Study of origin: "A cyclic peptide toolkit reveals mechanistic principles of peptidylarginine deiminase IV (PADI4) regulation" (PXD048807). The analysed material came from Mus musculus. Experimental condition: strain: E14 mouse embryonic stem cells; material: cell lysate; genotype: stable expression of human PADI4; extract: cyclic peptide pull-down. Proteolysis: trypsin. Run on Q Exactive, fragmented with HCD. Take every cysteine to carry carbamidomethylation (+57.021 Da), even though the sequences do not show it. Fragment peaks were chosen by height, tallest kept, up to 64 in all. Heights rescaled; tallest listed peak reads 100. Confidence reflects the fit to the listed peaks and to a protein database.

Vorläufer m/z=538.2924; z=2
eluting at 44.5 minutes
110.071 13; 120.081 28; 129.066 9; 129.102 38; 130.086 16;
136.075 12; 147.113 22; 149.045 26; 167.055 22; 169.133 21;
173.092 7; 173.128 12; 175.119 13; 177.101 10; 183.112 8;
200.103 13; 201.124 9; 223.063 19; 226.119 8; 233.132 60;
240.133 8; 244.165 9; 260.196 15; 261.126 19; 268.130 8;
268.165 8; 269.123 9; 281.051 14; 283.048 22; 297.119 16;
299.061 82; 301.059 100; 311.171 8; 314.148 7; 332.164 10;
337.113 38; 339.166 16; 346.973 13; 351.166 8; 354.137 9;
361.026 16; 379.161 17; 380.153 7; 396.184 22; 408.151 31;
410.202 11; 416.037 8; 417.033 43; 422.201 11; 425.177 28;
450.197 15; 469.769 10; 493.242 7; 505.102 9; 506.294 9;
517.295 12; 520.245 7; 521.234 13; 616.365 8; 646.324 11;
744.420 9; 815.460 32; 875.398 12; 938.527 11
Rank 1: M(+15.99)LAQVQELK
Confidence: 99%
Modified residues: oxidation on M1
Elemental formula: C46H82N12O15S
Calculated mass: 1074.5743 Da
Precursor error: -3.8 ppm
Matched intensity: 23%
Bonds covered: 6 of 8
Species: Mus musculus
Order not fixed by the main ion series: M1-L2, Q6-E7
Annotated peaks: y1-H2O 129.102 | y1-NH3 130.086 | y1 147.113 | a2 233.132 | y2 260.196 | b2 261.126 | b3-CH4SO 268.165 | b3-H2O 314.148 | b3 332.164 | precursor-CH4SO^2 506.294 | y4 517.295 | y5 616.365 | y6 744.420 | y7 815.460